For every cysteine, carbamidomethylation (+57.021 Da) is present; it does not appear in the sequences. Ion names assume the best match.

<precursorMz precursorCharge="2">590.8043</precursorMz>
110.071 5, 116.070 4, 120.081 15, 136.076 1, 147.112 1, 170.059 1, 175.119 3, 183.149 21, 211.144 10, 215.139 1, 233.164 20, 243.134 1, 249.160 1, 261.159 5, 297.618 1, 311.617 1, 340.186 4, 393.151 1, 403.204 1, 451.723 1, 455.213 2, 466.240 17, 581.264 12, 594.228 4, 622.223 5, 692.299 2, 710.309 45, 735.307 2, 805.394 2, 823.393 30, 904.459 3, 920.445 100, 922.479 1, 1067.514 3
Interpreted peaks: 175.119: y1 +R | 466.240: y4 +GSF | 581.264: y5 +D | 710.309: y6 +E | 823.393: y7 +L | 920.445: y8 +P | 1067.514: y9 +F | 261.159: b2 +LF | 692.299: y6-H2O | 451.723: y8-H2O²⁺ | 233.164: a2 | 183.149: internal PL-CO | 211.144: internal PL | 215.139: internal LE-CO | 243.134: internal LE | 340.186: internal PLE | 455.213: internal PLED | 120.081: immonium F
Interpretation: LFPLEDGSFR [confident, 99%]
Modified residues: none
Elemental formula: C55H81N13O16
Theoretical neutral mass: 1179.5924 Da
Cleavages seen: 7 of 9
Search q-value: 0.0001

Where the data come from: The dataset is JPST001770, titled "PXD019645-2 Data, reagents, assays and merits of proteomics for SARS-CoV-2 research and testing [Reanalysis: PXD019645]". The peptides come from proteins digested with trypsin. Acquisition was done on Orbitrap Fusion Lumos.